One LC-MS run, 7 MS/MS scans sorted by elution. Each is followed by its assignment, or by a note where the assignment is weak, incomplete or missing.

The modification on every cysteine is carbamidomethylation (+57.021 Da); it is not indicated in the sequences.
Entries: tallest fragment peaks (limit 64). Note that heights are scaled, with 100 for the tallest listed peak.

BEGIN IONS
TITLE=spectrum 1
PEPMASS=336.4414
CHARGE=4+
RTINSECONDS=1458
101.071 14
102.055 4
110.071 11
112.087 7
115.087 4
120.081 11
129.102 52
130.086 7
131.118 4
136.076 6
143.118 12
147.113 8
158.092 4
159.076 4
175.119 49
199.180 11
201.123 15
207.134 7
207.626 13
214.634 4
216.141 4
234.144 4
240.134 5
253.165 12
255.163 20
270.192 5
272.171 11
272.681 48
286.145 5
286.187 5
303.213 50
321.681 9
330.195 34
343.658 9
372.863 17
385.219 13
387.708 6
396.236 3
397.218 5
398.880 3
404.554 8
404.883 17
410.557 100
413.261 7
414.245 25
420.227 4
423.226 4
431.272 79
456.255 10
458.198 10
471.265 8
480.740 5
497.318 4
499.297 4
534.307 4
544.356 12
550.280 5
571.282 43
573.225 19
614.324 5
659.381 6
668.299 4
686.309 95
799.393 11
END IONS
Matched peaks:
y1 +R	175.119
y2 +K	303.213
y3 +Q	431.272
y3++	216.141
y4 +L	544.356
y4++	272.681
y5 +D	659.381
y5++	330.195
y6++ +D	387.708
y7++ +A	423.226
y8++ +D	480.740
y9+++ +R	372.863
y10+++ +L	410.557
b7	799.393
y1-NH3	158.092
y2-NH3	286.187
y3-H2O	413.261
y3-NH3	414.245
y3-NH3++	207.626
y5-NH3++	321.681
y9-NH3++	550.280
a2	199.180
int(LR)	270.192
int(LRD)	385.219
int(LRDA)	456.255
int(RDAD)	458.198
imm. Q	101.071
imm. R-NH3	112.087
Proposed peptides:
#1 LLRDADDLQKR, 99%
Mods: none
Chemical formula: C56H99N19O19
Matched intensity: 56%
Organism: Homo sapiens
Observed mass: 1341.736 Da

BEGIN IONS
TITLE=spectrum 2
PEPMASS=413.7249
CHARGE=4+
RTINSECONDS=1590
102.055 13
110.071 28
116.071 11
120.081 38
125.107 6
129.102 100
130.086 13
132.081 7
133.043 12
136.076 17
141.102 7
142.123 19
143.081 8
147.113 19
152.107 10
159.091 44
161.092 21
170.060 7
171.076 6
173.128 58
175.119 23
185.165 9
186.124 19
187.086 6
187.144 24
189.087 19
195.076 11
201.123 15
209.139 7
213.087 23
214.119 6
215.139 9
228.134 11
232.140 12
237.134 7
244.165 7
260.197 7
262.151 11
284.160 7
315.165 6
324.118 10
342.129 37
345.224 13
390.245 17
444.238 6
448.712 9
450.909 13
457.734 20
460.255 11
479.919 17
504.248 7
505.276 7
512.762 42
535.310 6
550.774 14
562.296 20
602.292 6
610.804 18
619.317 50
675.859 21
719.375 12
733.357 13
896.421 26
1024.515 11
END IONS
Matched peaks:
y1 +R	175.119
y2 +S	262.151
y3 +K	390.245
y4 +D	505.276
y5 +N	619.317
y6 +N	733.357
y7 +Y	896.421
y7++	448.712
y8 +K	1024.515
y8++	512.762
y9++ +V	562.296
y11++ +LN	675.859
y11+++	450.909
y12++ +S	719.375
y12+++	479.919
b2 +LT	215.139
y5-NH3	602.292
y8-NH3++	504.248
y10-NH3++	610.804
b3-H2O	284.160
a2	187.144
int(SLN)	315.165
imm. Y	136.076
Proposed peptides:
#1 LTSLNVKYNNDKSR, 99%
Mods: none
Chemical formula: C70H118N22O24
Matched intensity: 35%
Observed mass: 1650.870 Da

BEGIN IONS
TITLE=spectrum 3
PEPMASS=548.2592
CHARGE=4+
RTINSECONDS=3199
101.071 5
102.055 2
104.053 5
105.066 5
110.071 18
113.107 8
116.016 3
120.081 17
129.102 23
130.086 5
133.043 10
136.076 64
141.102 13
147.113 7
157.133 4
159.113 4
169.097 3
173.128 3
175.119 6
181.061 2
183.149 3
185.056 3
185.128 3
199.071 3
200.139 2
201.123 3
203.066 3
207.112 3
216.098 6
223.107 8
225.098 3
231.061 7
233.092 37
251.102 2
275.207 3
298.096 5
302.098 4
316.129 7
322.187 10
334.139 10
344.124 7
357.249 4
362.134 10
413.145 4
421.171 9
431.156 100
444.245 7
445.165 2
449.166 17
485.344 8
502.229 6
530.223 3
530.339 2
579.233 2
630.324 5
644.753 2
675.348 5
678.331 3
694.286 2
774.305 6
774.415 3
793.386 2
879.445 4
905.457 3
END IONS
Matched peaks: none made
Proposed peptides: no reliable match
Observed mass: 2189.008 Da

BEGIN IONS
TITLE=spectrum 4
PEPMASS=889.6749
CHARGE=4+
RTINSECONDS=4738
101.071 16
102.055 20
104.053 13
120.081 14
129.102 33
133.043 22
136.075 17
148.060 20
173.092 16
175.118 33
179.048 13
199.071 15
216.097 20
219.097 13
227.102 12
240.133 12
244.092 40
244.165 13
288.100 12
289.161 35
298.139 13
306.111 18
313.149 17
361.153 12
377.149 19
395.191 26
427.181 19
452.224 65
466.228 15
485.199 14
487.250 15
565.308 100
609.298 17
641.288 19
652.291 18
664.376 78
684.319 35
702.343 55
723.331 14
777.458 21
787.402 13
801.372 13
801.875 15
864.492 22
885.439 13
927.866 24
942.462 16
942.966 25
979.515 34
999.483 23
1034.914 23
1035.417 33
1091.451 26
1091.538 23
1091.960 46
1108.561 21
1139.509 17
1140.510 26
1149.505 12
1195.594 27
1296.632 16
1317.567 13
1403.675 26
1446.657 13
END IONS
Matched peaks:
y1 +R	175.118
y2 +N	289.161
y3 +Y	452.224
y4 +L	565.308
y5 +V	664.376
y6 +L	777.458
y7 +S	864.492
y8 +D	979.515
y9 +E	1108.561
y10 +S	1195.594
y11 +T	1296.632
b2 +NE	244.092
b16++	885.439
b17++ +N	942.462
b18++ +N	999.483
y9-NH3	1091.538
b5-H2O	485.199
a2	216.097
imm. E	102.055
imm. F	120.081
imm. C(cam)	133.043
imm. Y	136.075
b17++ iso1	942.966
Proposed peptides:
#1 NETSAPFKERPTPSLNNNCTTSEDSLVLYNR selected as M+1, 80%
#2 NETSAPFKERPTPSLNNN(deam)CTTSEDSLVLYNR, 5%
Organism: Homo sapiens
Observed mass: 3554.670 Da (M+1 peak)

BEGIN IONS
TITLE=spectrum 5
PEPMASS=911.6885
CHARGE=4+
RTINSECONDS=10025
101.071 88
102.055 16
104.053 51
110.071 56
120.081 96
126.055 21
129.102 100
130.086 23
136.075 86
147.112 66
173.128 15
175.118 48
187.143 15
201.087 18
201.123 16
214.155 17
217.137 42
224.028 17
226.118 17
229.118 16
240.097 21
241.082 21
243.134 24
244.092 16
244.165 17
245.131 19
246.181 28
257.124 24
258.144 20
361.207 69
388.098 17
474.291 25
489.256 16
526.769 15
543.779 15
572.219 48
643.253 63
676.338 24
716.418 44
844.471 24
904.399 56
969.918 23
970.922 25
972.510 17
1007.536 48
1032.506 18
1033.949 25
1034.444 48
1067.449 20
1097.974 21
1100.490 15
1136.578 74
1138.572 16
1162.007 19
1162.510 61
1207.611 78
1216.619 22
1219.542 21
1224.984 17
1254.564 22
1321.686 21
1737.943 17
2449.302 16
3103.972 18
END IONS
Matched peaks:
y1 +K	147.112
y2 +V	246.181
y3 +D	361.207
y4 +L	474.291
y6 +EL	716.418
y7 +Q	844.471
y8 +Y	1007.536
y9 +E	1136.578
y10 +A	1207.611
b2 +ML	245.131
b15++	904.399
b16++ +M	969.918
b17++ +Q	1033.949
b18++ +Q	1097.974
b19++ +Q	1162.007
y1-H2O	129.102
y1-NH3	130.086
a2	217.137
imm. Q	101.071
imm. E	102.055
imm. M	104.053
imm. Y	136.075
b17++ iso1	1034.444
b19++ iso1	1162.510
Proposed peptides:
#1 MLDAKEQEMTEMRDVMQQQLAEYQELLDVK selected as M+1, 85%
Mods: none
Chemical formula: C153H252N40O54S4
Matched intensity: 54%
Organism: Homo sapiens
Observed mass: 3642.725 Da (M+1 peak)

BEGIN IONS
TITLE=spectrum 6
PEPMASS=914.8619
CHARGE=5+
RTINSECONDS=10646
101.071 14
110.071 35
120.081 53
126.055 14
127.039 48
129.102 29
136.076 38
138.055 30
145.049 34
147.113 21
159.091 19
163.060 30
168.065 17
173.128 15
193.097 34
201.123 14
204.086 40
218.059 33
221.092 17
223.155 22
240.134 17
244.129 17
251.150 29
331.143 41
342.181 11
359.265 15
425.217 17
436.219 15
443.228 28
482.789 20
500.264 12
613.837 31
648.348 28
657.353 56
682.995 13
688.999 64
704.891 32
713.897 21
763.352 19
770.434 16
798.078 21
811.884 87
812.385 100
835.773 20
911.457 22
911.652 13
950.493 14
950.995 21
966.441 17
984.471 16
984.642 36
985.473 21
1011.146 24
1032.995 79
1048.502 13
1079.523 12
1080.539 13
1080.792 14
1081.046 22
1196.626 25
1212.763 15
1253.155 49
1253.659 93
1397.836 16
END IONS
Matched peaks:
y4	500.264
y7++ +SVY	425.217
y13++	763.352
y14++ +P	811.884
y17++ +PFT	984.471
y18++ +P	1032.995
y18+++	688.999
y27+++	1048.502
b2 +HI	251.150
b8++	482.789
b10++ +FD	613.837
b11++ +S	657.353
b12++ +I	713.897
b13++ +L	770.434
b16++ +CEA	950.493
b20+++	798.078
b21++ +L	1253.155
b21+++	835.773
y19-H2O++	1080.539
b11-H2O++	648.348
b12-H2O++	704.891
a2	223.155
int(SI-CO)	173.128
int(SI)	201.123
int(PPF)	342.181
int(PPFT)	443.228
imm. Q	101.071
imm. H	110.071
imm. F	120.081
imm. Y	136.076
y14++ iso1	812.385
b16++ iso1	950.995
y19-H2O++ iso1	1081.046
b21++ iso1	1253.659
Proposed peptides:
#1 HILRPYLAFDSILCEALQHNLPPFTPPPHTEDSVYPMPR selected as M+1, 85%
Mods: only the fixed ones
Chemical formula: C210H314N54O57S2
Matched intensity: 62%
Organism: Homo sapiens
Observed mass: 4569.273 Da (M+1 peak)

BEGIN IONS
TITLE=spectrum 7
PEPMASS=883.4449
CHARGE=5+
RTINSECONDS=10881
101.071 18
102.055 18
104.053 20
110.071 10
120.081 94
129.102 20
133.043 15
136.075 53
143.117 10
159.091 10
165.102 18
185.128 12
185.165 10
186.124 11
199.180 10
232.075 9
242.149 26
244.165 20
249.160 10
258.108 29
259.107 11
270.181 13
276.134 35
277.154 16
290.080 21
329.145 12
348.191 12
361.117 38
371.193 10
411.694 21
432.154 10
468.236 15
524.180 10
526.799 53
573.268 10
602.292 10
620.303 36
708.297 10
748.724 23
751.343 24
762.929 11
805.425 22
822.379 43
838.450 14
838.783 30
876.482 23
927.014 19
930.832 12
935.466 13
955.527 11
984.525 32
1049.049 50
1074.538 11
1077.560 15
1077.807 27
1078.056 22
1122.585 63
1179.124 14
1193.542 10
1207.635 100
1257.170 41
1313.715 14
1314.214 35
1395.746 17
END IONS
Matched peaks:
y2 +PK	244.165
y13++	762.929
y15++ +NL	876.482
y16++ +T	927.014
y17++ +D	984.525
y18++ +E	1049.049
y19++ +F	1122.585
y19+++	748.724
y20++ +L	1179.124
y21++ +G	1207.635
y21+++	805.425
y22++ +V	1257.170
y22+++	838.450
y23++ +L	1313.715
b2 +FQ	276.134
b6	620.303
b7 +M	751.343
b8 +A	822.379
b9 +L	935.466
y1-H2O	129.102
b2-NH3	259.107
b6-H2O	602.292
int(AL)	185.128
int(AC)	232.075
int(LQ)	242.149
int(YL-CO)	249.160
int(QE)	258.108
int(LVG)	270.181
int(YL)	277.154
int(CE)	290.080
int(QEA)	329.145
int(AYL)	348.191
int(EAC)	361.117
int(LQE)	371.193
int(ACEA)	432.154
int(CEAY)	524.180
imm. Q	101.071
imm. E	102.055
imm. M	104.053
imm. H	110.071
imm. F	120.081
imm. C(cam)	133.043
imm. Y	136.075
y22+++ iso1	838.783
y23++ iso1	1314.214
Proposed peptides:
#1 FQSSAVMALQEACEAYLVGLFEDTNLCAIHAKRVTIMPK selected as M+1, 85%
Mods: only the fixed ones
Chemical formula: C194H311N51O58S4
Matched intensity: 79%
Organism: Homo sapiens
Observed mass: 4412.188 Da (M+1 peak)

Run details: The sample material stems from Homo sapiens. The enzyme used for digestion was trypsin. Peptide fragmentation: HCD.